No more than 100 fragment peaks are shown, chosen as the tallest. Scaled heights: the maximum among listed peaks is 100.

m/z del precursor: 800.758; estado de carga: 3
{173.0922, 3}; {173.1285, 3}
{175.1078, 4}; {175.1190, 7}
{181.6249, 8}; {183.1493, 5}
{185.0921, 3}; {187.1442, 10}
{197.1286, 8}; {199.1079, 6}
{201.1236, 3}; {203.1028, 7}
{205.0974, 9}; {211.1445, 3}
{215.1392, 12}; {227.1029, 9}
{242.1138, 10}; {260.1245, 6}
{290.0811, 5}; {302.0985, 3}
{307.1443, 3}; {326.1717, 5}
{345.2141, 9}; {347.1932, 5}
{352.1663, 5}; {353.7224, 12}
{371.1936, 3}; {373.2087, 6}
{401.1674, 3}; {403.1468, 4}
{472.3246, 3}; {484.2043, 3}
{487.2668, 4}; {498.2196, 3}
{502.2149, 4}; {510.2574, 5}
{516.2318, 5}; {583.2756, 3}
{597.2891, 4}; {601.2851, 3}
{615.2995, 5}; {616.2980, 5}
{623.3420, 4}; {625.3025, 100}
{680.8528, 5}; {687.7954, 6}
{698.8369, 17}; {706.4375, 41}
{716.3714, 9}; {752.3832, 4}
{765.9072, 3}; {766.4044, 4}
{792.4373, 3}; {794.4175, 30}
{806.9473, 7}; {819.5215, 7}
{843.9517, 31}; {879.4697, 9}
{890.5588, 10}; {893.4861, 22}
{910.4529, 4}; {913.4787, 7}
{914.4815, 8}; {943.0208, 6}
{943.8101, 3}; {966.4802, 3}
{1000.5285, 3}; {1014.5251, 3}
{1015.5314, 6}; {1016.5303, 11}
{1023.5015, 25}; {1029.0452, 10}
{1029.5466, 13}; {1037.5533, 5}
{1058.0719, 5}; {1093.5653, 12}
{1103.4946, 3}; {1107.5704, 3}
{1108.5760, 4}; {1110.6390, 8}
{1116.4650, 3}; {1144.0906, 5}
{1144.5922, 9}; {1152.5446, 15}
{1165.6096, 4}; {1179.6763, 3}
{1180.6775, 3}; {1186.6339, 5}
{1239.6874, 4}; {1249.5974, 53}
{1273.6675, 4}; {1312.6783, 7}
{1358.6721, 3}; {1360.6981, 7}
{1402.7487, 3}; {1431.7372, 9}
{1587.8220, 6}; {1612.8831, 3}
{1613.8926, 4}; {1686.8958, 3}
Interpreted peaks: y1 at 175.1190, y7 at 792.4373, y8 at 879.4697, y9 at 1016.5303, y11 at 1186.6339, y12 at 1273.6675, y13 at 1360.6981, y13^2+ at 680.8528, y14 at 1431.7372, y14^2+ at 716.3714, y15^2+ at 765.9072, y16 at 1587.8220, y16^2+ at 794.4175, y17 at 1686.8958, y17^2+ at 843.9517, y18^2+ at 893.4861, y19^2+ at 943.0208, y20^2+ at 1000.5285, y21^2+ at 1029.0452, y22^2+ at 1093.5653, y23^2+ at 1144.0906, b2 at 215.1392, b5 at 516.2318, b6 at 615.2995, b2-H2O at 197.1286, b3-H2O at 326.1717, b5-H2O at 498.2196, b6-H2O at 597.2891, a2 at 187.1442, internal-EGD at 302.0985, internal-GDVV at 371.1936, internal-EGDV at 401.1674, internal-TEGD at 403.1468, y15^2+ isotope at 766.4044, y21^2+ isotope at 1029.5466, y23^2+ isotope at 1144.5922
Top candidate: ITEGDVVVGVASSGLHSNGFSLVR (prob. 0.99)
Modifications: none
Elemental formula: C104H170N30O35
Calculated mass: 2399.2445 Da
Matched intensity: 35%
Bond coverage: 17 of 23
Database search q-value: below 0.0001
Probably co-isolated: TTGIVM[Oxidation]DSGDGVTHTVPIYEGYALPHAILR, charge 4, m/z 800.66; its peaks: b2 at 203.1028, b3 at 260.1245, b4 at 373.2087, y4 at 472.3246, y6 at 706.4375, y7 at 819.5215, y8 at 890.5588, y10 at 1110.6390, y11 at 1239.6874, y12 at 1402.7487, y14 at 1612.8831

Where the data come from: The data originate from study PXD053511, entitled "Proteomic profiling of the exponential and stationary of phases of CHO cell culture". Sample origin: Cricetulus griseus. Sample details: strain: CHO-K1GS (non-antibody producing); material: cell pellet; medium: CD FortiCHO with 4 mM L-glutamine; treatment: cycloheximide before harvest; dose: 100 µg/ml for 5 min; time: 96 h (exponential phase). Protease for the digest: trypsin. The peptide ions were fragmented by HCD; the mass spectrometer was Orbitrap Eclipse.